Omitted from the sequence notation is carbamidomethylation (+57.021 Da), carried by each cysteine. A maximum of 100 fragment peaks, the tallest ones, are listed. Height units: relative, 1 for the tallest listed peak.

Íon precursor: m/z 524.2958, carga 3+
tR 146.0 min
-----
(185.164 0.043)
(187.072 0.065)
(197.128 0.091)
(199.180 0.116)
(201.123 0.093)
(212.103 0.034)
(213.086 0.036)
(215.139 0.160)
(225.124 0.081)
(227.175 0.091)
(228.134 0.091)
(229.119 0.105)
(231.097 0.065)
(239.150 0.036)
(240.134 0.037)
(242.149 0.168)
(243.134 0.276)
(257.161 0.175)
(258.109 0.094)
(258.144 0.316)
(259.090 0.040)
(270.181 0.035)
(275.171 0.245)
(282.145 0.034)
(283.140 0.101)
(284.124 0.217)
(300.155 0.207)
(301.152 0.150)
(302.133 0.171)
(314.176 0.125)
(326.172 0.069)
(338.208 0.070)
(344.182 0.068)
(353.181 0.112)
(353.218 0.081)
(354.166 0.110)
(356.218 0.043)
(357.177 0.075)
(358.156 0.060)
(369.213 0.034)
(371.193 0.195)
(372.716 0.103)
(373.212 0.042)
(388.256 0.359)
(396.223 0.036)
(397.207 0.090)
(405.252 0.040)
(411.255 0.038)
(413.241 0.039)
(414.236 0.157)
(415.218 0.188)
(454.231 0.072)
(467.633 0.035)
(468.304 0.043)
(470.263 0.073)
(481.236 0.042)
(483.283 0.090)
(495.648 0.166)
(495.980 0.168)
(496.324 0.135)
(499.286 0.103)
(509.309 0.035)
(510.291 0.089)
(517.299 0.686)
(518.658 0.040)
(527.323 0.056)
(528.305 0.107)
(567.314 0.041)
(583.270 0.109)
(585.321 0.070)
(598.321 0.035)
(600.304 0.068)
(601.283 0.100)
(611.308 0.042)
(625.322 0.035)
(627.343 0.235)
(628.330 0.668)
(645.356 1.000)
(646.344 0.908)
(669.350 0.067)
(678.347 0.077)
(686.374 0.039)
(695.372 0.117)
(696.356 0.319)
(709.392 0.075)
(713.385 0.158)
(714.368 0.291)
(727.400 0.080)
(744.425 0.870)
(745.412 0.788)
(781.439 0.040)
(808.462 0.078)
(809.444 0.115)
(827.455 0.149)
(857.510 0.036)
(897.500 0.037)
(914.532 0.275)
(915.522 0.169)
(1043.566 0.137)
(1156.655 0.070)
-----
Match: ATQLLEGLVQELQK selected as M+1
Probability: 75%
Alternative assignments: ATQ[Deamidated]LLEGLVQELQK (15%)
A deamidated peptide is hard to tell from a heavier isotope of the unmodified one.
Measured neutral mass: 1569.866 Da (M+1 peak)
Annotation, taking the likeliest candidate: y2 = 275.17 | y3 = 388.26 | y4 = 517.30 | y5 = 645.36 | y6 = 744.43 | y6++ = 372.72 | y7 = 857.51 | y8 = 914.53 | y9 = 1043.57 | y10 = 1156.66 | b3 = 301.15 | b4 = 414.24 | b5 = 527.32 | b7 = 713.39 | y2-H2O = 257.16 | y2-NH3 = 258.14 | y4-H2O = 499.29 | y5-H2O = 627.34 | y5-NH3 = 628.33 | y5-H2O++ = 314.18 | y6-NH3 = 727.40 | y8-NH3 = 897.50 | b3-H2O = 283.14 | b3-NH3 = 284.12 | b4-H2O = 396.22 | b4-NH3 = 397.21 | b5-H2O = 509.31 | b5-NH3 = 510.29 | b7-H2O = 695.37 | b7-NH3 = 696.36 | b8-H2O = 808.46 | b8-NH3 = 809.44 | EG internal = 187.07 | LL-CO internal = 199.18 | LE-CO internal = 215.14 | LE-H2O internal = 225.12 | LL internal = 227.18 | VQ internal = 228.13 | QL internal = 242.15 | LE internal = 243.13 | QE internal = 258.11 | GLV internal = 270.18 | LEG-H2O internal = 282.15 | LEG internal = 300.16 | LLE-H2O internal = 338.21 | QEL-H2O internal = 353.18 | LLE internal = 356.22 | VQE internal = 357.18 | QEL internal = 371.19 | LLEG internal = 413.24 | LVQE internal = 470.26

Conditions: The sample material stems from Homo sapiens. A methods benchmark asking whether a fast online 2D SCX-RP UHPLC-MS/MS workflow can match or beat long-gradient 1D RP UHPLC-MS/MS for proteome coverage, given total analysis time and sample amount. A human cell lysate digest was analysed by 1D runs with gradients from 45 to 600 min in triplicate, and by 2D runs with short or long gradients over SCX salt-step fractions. Recorded for this sample: run type: fraction series; material: cell lysate tryptic digest; method: 2D SCX-RP UHPLC-MS/MS, long gradients; fraction: SCX 10 mM salt step. Acquired with HCD fragmentation.